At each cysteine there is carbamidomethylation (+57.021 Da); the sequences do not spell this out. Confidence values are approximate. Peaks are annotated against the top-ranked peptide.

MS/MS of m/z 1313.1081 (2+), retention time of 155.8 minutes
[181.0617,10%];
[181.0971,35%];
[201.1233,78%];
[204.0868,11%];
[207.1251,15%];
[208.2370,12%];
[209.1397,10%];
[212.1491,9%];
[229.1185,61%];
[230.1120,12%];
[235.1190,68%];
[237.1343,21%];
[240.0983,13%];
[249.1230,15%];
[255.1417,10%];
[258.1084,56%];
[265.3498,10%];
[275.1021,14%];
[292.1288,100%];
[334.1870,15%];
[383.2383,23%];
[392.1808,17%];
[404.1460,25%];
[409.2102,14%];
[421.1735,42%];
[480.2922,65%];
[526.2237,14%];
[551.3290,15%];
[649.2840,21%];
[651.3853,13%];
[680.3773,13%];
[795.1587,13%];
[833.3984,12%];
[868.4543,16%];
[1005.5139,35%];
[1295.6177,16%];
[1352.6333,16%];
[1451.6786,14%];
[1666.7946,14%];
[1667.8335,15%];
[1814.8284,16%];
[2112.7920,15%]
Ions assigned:
383.2383,y(3)
480.2922,y(4)
551.3290,y(5)
680.3773,y(6)
868.4543,y(8)
1005.5139,y(9)
1352.6333,y(12)
1451.6786,y(13)
1666.7946,y(15)
229.1185,b(2)
392.1808,b(3)
649.2840,b(5)
201.1233,a(2)
334.1870,internal PHV
421.1735,internal YQE
Potential peptides:
  DIYQEYFTNVTMDHTSEAPHVK - 99%
Mods: none
Elemental formula: C116H169N29O39S
Calculated monoisotopic mass: 2624.1853 Da
Mass error: +6.2 ppm
Intensity explained: 44%
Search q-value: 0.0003
Measured neutral mass: 2624.202 Da

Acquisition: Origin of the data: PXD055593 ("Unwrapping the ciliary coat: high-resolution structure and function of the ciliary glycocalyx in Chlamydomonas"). The material is from Chlamydomonas reinhardtii. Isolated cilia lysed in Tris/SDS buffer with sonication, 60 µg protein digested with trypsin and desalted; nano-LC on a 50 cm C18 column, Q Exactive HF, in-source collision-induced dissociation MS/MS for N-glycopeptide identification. The sample: strain: M32; genotype: wild type; material: isolated cilia. Proteins were cut into peptides with trypsin. Which instrument and fragmentation? Q Exactive HF and HCD.